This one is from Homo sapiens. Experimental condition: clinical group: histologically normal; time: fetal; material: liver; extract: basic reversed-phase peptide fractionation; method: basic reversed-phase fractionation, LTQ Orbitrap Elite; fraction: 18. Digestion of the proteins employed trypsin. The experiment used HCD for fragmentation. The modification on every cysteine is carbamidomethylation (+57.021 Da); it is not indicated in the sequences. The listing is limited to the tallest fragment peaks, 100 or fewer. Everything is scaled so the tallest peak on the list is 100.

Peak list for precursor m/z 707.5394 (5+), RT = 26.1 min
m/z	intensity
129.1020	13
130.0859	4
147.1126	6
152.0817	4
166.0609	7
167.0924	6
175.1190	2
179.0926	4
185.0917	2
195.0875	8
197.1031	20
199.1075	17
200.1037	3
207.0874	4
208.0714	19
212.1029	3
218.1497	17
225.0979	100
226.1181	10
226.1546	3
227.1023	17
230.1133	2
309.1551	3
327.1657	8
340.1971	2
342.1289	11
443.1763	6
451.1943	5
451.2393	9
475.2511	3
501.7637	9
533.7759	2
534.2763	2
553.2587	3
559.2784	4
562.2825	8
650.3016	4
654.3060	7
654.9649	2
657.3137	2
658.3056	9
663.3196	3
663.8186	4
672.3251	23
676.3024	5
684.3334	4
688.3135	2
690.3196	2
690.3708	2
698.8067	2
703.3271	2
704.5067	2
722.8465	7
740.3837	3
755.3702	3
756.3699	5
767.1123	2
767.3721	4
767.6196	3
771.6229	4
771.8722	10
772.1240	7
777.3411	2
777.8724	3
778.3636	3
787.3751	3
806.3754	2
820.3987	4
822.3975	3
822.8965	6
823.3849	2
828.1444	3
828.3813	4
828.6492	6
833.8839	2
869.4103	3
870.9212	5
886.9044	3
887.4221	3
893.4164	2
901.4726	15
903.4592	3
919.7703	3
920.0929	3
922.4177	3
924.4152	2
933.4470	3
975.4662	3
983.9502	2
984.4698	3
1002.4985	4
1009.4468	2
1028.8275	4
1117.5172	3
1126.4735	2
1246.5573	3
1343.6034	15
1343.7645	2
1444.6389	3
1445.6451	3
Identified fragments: 147.1126 y1 +K, 218.1497 y2 +A, 475.2511 y5 +GAE, 562.2825 y6 +S, 690.3708 y7 +K, 901.4726 y9 +PN, 451.2393 y9++, 672.3251 y13++, 722.8465 y14++ +T, 822.3975 y16++ +AQ, 886.9044 y17++ +E, 887.4221 y26+++, 919.7703 y27+++ +P, 225.0979 b2 +SH, 451.1943 b4 +PE, 676.3024 b6 +PQ, 777.3411 b7 +T, 1002.4985 b9 +PK, 1117.5172 b10 +D, 806.3754 b23+++, 129.1020 y1-H2O, 130.0859 y1-NH3, 663.3196 y13-H2O++, 663.8186 y13-NH3++, 777.8724 y15-H2O++, 778.3636 y15-NH3++, 207.0874 b2-H2O, 197.1031 a2, 185.0917 SP internal, 199.1075 TP internal, 200.1037 AQ internal, 212.1029 PN internal, 226.1181 PQ internal, 226.1546 PK internal, 227.1023 PE internal, 230.1133 QT internal, 309.1551 PQT-H2O internal, 327.1657 PQT internal, 340.1971 PNK internal, 342.1289 PED internal, 443.1763 TPED internal, 553.2587 PEPQT internal, 822.8965 y16++ isotope
Interpretation: SHPEPQTPKDSPSKSSAEAQTPEDTPNKSGAEAK, high
Modifications: none; Molecular formula: C146H233N43O59; Calculated monoisotopic mass: 3532.6554 Da; Error: +1.5 ppm; From protein: Trans-Golgi network integral membrane protein 2 (TGOLN2, O43493); Protein's organism: Homo sapiens; Stretches of unproven order: S1-H2, P3-E4, P5-Q6, S11-A17, A19-Q20, P22-E23, D24-T25, P26-N27, G30-E32